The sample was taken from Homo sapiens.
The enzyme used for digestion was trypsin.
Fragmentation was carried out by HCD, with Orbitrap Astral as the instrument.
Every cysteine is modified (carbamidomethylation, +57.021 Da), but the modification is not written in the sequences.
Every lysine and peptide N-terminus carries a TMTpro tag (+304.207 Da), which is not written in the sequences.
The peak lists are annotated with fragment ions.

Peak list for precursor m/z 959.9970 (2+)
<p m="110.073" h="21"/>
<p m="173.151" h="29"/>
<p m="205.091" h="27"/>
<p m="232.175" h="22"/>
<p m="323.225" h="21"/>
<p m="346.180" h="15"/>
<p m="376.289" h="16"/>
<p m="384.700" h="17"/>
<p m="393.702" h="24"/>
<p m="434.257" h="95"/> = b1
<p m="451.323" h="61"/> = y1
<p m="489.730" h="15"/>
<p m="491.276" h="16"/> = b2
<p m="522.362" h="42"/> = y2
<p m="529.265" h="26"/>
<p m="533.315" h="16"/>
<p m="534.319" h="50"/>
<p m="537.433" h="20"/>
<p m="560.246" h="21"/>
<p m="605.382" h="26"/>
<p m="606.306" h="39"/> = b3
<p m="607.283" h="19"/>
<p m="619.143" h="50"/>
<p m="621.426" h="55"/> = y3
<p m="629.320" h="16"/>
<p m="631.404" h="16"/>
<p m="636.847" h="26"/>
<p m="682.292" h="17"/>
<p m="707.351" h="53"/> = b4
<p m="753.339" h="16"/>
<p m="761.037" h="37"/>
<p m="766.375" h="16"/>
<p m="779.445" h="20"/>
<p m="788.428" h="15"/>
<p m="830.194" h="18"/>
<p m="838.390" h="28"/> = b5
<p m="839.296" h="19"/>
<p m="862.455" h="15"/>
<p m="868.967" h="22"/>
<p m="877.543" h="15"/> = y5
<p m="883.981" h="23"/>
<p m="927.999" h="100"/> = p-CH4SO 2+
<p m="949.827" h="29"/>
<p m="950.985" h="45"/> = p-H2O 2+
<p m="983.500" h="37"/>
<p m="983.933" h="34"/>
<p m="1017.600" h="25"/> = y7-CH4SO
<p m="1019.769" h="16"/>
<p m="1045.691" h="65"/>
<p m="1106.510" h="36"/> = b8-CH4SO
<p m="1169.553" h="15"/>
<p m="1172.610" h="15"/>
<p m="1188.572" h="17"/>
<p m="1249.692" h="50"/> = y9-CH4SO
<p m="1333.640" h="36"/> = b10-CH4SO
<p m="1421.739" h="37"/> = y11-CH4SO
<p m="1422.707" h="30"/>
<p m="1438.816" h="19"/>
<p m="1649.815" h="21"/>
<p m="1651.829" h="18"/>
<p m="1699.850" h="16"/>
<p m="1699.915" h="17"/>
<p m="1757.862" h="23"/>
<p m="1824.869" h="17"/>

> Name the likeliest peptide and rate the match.
#1 EGDTMM(+15.99)GQQVAK	95%

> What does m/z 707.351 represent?
m/z 707.351 is assigned as b4, that is, the first 4 residues (EGDT), charge 1+.

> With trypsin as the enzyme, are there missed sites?
None present.

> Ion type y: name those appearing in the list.
y1, y2, y3 and y5.

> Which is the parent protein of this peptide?
Prostaglandin reductase 1 (PTGR1, Q14914), residues 59 to 70.